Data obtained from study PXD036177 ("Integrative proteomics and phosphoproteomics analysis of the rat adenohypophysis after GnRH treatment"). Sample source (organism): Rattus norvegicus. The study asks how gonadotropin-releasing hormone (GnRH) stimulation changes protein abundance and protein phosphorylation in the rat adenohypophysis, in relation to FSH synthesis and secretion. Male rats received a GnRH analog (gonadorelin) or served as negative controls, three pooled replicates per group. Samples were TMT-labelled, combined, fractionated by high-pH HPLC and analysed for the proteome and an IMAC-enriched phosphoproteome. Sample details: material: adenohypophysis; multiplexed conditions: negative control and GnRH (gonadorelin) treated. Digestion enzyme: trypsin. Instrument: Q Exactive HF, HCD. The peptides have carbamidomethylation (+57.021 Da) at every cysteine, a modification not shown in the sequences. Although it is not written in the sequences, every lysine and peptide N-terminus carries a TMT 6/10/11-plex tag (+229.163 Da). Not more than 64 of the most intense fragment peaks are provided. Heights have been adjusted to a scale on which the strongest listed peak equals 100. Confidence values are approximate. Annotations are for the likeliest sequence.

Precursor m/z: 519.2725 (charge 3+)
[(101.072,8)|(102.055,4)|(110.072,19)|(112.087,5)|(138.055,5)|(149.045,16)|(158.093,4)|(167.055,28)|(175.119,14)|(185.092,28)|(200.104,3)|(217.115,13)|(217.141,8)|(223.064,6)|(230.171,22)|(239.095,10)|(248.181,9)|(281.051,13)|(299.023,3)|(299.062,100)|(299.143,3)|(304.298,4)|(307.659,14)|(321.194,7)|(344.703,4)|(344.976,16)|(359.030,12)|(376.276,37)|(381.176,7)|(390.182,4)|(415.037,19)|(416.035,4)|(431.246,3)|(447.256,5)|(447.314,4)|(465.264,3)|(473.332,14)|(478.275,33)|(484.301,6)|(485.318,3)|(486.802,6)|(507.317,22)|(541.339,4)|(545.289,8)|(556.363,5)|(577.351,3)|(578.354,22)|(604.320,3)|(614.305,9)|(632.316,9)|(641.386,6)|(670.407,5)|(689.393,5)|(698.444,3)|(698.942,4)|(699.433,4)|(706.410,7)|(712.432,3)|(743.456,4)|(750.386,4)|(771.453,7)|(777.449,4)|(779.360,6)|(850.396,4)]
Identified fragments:
y(1)+ +K 376.28
y(2)+ +M 507.32
y(3)+ +A 578.35
y(4)+ +Q 706.41
y(5)+ +A 777.45
b(2)+ +SN 431.25
b(3)+ +N 545.29
b(4)+ +S 632.32
b(5)+ +M[Oxidation] 779.36
b(6)+ +A 850.40
b(4)-H2O+ 614.31
immonium Q 101.07
whole tag 230.17
Putative peptide: SNNSM[Oxidation]AQAMK
Chance of being right: 99%
Could also be: n/a
Elemental formula: C57[13C]8H112N16[15N]2O21S2
Calculated mass: 1554.7900 Da
Precursor error: +3.6 ppm
Explained intensity: 24%
Cleavages seen: 8 of 9
Observed mass: 1554.796 Da